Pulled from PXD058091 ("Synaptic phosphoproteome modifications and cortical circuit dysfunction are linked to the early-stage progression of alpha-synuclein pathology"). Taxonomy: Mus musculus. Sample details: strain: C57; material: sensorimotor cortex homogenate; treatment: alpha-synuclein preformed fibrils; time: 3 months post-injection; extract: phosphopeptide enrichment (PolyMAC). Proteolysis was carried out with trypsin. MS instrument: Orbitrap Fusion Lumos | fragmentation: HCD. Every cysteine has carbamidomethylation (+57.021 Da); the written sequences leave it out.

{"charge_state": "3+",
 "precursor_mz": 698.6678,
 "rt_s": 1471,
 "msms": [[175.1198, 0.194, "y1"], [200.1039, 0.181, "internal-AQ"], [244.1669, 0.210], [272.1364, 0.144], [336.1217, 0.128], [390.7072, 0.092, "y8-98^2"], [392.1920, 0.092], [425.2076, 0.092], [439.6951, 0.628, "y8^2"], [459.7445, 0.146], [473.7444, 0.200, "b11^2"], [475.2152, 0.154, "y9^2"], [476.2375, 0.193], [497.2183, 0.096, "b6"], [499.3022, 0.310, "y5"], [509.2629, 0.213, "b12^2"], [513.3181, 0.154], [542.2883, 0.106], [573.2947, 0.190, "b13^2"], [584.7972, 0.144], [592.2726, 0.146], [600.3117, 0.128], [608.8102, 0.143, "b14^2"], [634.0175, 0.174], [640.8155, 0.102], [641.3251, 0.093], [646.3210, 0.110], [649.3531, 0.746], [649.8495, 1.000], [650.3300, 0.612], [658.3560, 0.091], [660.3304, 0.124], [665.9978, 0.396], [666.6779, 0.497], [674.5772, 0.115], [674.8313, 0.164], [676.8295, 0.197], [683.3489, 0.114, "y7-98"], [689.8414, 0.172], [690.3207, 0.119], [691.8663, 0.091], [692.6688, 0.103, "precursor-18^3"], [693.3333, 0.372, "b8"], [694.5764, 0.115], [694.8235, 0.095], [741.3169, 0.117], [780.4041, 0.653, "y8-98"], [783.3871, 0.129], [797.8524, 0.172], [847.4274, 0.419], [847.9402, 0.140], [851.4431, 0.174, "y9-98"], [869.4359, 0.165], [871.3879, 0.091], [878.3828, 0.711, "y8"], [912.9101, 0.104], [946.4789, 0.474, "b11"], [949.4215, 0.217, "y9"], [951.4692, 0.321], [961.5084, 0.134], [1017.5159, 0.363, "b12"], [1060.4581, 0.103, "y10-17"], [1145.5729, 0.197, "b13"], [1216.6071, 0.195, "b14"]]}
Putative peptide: GSGTGHPVPGVAQAPDS(ph)PAGVR (fairly confident)
Modified residues: phosphorylation on S17
Formula: C85H137N28O32P
Calculated mass: 2092.9691 Da
Explained intensity: 42%
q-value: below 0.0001
Protein match: Beta-1-syntrophin (Sntb1, Q99L88)
Position in protein: 70-91
Observed mass: 2092.982 Da